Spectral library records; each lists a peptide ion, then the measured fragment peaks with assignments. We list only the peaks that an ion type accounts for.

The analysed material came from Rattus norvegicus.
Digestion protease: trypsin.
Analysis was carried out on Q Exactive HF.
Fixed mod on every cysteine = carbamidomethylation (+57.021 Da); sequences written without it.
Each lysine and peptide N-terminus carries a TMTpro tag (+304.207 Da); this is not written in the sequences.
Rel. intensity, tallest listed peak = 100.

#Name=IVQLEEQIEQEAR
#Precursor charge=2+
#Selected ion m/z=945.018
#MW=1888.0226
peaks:
[1889.030,100] [precursor]
[1471.739,20] [y12]
[418.298,15] [b1]
[1372.671,9] [y11]
[305.214,8] [intact tag]
[1244.611,7] [y10]
[517.367,7] [b2]
[645.426,7] [b3]
[390.303,6] [a1]
[175.119,6] [y1]
[1002.484,6] [y8]
[1131.528,5] [y9]
[503.257,5] [y4]
[873.442,5] [y7]
[246.156,4] [y2]
[1144.652,4] [b7]
[887.552,4] [b5]
[758.510,4] [b4]
[1016.594,3] [b6]
[1355.643,2] [y11-NH3]
[1257.737,2] [b8]
[1386.781,2] [b9]
[632.298,2] [y5]
[1354.661,1] [y11-H2O]
[745.383,1] [y6]
[158.092,1] [y1-NH3]
How sure: confident

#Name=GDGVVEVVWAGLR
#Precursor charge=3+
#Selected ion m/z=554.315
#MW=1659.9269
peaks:
[633.352,100] [b4]
[602.341,72] [y5]
[701.409,57] [y6]
[861.463,53] [b6]
[732.421,46] [b5]
[534.284,41] [b3]
[929.520,34] [y8]
[800.477,31] [y7]
[605.358,29] [a4]
[416.261,24] [y4]
[159.092,16] [imm W]
[229.118,15] [int. VE]
[345.224,13] [y3]
[175.119,13] [y1]
[960.532,10] [b7]
[477.262,9] [b2]
[585.314,9] [y5-NH3]
[305.214,8] [intact tag]
[201.123,7] [int. VE-CO]
[1028.588,6] [y9]
[399.235,5] [y4-NH3]
[911.508,5] [y8-H2O]
[158.092,4] [y1-NH3]
[171.149,4] [int. VV-CO]
[315.145,4] [int. WAG]
[833.468,3] [a6]
[1059.599,3] [b8]
[328.200,3] [y3-NH3]
[286.155,3] [int. VW]
[258.160,2] [int. VW-CO]
[271.176,2] [y2-NH3]
[143.118,2] [int. GL-CO]
[258.124,2] [int. WA]
[328.186,2] [int. VVE]
[1245.682,2] [b9]
[362.236,2] [b1]
[288.203,1] [y2]
[171.112,1] [int. GL]
[414.213,1] [int. VWAG]
[615.340,1] [b4-H2O]
[242.150,1] [int. AGL]
[199.144,1] [int. VV]
[506.289,1] [a3]
[230.129,1] [int. WA-CO]
How sure: confident

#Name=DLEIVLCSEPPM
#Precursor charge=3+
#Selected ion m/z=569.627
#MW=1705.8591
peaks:
[662.368,100] [b3]
[775.451,81] [b4]
[344.164,71] [y3]
[247.111,55] [y2]
[874.520,38] [b5]
[533.325,16] [b2]
[420.241,13] [b1]
[747.457,8] [a4]
[987.604,8] [b6]
[634.373,7] [a3]
[359.102,4] [int. CSE-H2O]
[274.122,3] [int. LC]
[314.134,3] [int. SEP]
[227.102,3] [int. EP]
[185.165,3] [int. IV-CO]
[248.070,2] [int. CS]
[195.113,2] [int. PP]
[213.160,2] [int. IV]
[846.525,2] [a5]
[377.112,2] [int. CSE]
[150.058,2] [y1]
[230.059,2] [int. CS-H2O]
[505.330,2] [a2]
[757.442,2] [b4-H2O]
[474.165,2] [int. CSEP]
[490.197,2] [int. LCSE]
[305.214,1] [intact tag]
[217.082,1] [int. SE]
[856.508,1] [b5-H2O]
[220.075,1] [int. CS-CO]
[296.124,1] [int. SEP-H2O]
[373.190,1] [int. VLC]
[167.118,1] [int. PP-CO]
[199.071,1] [int. SE-H2O]
How sure: confident

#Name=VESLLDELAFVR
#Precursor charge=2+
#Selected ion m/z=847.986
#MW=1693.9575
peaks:
[1694.962,100] [precursor]
[734.419,25] [y6]
[1291.688,11] [y11]
[1090.594,10] [b7]
[1162.645,10] [y10]
[961.551,9] [b6]
[175.119,7] [y1]
[605.376,7] [y5]
[404.282,7] [b1]
[733.441,5] [b4]
[533.324,4] [b2]
[1274.716,4] [b9]
[962.529,3] [y8]
[376.287,3] [a1]
[620.357,3] [b3]
[1203.678,3] [b8]
[305.214,3] [intact tag]
[1075.614,3] [y9]
[257.160,2] [y2-NH3]
[120.081,2] [imm F]
[404.229,2] [y3-NH3]
[1273.678,2] [y11-H2O]
[492.292,2] [y4]
[602.344,2] [b3-H2O]
[421.255,1] [y3]
[1421.784,1] [b10]
[274.187,1] [y2]
[832.420,1] [y7-NH3]
[358.160,1] [int. LDE]
How sure: confident